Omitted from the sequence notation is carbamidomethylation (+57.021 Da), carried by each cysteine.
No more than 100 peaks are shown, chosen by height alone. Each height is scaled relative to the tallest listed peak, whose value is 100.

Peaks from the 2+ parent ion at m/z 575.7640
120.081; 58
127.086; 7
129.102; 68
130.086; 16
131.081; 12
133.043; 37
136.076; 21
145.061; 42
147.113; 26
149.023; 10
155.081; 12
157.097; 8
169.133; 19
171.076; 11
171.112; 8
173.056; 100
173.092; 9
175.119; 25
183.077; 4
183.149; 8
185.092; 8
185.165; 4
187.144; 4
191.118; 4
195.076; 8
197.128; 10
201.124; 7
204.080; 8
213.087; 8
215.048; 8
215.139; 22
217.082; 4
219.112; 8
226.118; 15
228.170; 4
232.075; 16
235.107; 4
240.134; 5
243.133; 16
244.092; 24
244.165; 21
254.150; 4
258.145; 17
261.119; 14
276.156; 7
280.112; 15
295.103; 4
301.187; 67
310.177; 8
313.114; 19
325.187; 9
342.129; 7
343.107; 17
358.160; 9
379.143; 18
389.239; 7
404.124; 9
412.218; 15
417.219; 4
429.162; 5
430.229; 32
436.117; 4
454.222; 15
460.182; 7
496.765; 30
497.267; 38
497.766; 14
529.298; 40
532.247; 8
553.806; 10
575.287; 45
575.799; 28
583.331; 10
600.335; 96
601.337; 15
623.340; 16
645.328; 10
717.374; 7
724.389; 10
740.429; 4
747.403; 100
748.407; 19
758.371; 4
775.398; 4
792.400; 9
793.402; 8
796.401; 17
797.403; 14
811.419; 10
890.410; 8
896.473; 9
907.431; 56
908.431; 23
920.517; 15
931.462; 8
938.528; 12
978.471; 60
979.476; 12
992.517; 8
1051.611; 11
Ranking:
1. [Carbamyl]-EACFAVEGPK: 90%
PTMs: carbamylation on the N-terminus | Formula: C49H75N13O17S | Calculated mass: 1149.5125 Da | Explained intensity: 58% | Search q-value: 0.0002 | From protein: Albumin (ALB, P02769) | Position in protein: 588-597 | Species: Bos taurus | Measured neutral mass: 1149.513 Da | Residues whose order the peaks leave open: none
Ions assigned:
| m/z | ion |
|---|---|
| 120.081 | imm. F |
| 127.086 | internal GP-CO |
| 129.102 | y1-H2O |
| 130.086 | y1-NH3 |
| 133.043 | imm. C(cam) |
| 145.061 | a1 |
| 147.113 | y1 |
| 155.081 | internal GP |
| 171.112 | internal AV |
| 173.056 | b1 |
| 191.118 | internal FA-CO |
| 204.080 | internal AC-CO |
| 219.112 | internal FA |
| 232.075 | internal AC |
| 244.092 | b2 |
| 244.165 | y2 |
| 301.187 | y3 |
| 379.143 | internal ACF |
| 404.124 | b3 |
| 412.218 | y4-H2O |
| 430.229 | y4 |
| 454.222 | y8 2+ |
| 529.298 | y5 |
| 600.335 | y6 |
| 601.337 | y6 isotope |
| 747.403 | y7 |
| 748.407 | y7 isotope |
| 890.410 | y8-NH3 |
| 907.431 | y8 |
| 908.431 | y8 isotope |
| 978.471 | y9 |
| 979.476 | y9 isotope |

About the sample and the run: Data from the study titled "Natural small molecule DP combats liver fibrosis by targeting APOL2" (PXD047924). This one is from Homo sapiens. Conditions of this sample: strain: LX-2; material: hepatic stellate cells (live-cell labeling); comparison: 10 µM DP-PT probe versus no-probe control. Protein digestion was performed with trypsin. Tandem mass spectra were obtained on Q Exactive by means of HCD fragmentation.